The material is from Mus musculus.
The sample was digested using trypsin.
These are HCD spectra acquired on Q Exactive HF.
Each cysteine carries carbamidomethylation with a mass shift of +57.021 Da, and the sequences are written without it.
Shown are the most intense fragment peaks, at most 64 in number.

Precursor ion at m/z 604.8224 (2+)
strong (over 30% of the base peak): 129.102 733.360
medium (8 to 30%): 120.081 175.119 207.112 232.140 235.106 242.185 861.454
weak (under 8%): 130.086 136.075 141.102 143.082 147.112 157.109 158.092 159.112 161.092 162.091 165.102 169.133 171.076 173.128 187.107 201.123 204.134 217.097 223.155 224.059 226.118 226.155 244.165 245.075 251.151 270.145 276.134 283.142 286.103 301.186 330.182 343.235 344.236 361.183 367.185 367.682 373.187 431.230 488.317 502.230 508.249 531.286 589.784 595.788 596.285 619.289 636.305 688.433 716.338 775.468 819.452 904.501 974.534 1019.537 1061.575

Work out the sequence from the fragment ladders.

Precursor neutral mass is 1207.630 Da (m/z 604.8224, charge state 2+).

Reading from the C-terminal end, the y series starts at water plus a proton (19.018):
y1 175.119: +156.101 = R
y2 232.140: +57.021 = G
y3 361.183: +129.043 = E
y4 508.249: +147.066 = F
y5 636.305: +128.056 = Q
y6 733.360: +97.055 = P
y7 861.454: +128.094 = K
y8 974.534: +113.080 = L/I
y9 1061.575: +87.041 = S
Delta (MH+ - last y): 147.06 = F

The peptide FSIKPQFEGR is the match, with a theoretical mass of 1207.635 Da. Note that the steps do not separate L from I.

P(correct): 99%
Fragment annotation: immonium F at 120.081, y1-H2O at 157.109, y1-NH3 at 158.092, internal-SI-CO at 173.128, y1 at 175.119, internal-SI at 201.123, a2 at 207.112, b2-H2O at 217.097, internal-PQ at 226.118, internal-KP at 226.155, y2 at 232.140, b2 at 235.106, internal-IK at 242.185, internal-QF at 276.134, b3-H2O at 330.182, y3 at 361.183, y6²⁺ at 367.185, internal-PQF at 373.187, y7²⁺ at 431.230, internal-PQFE at 502.230, y4 at 508.249, y9²⁺ at 531.286, y5-NH3 at 619.289, y5 at 636.305, y6-NH3 at 716.338, y6 at 733.360, y7 at 861.454, y8 at 974.534, y9 at 1061.575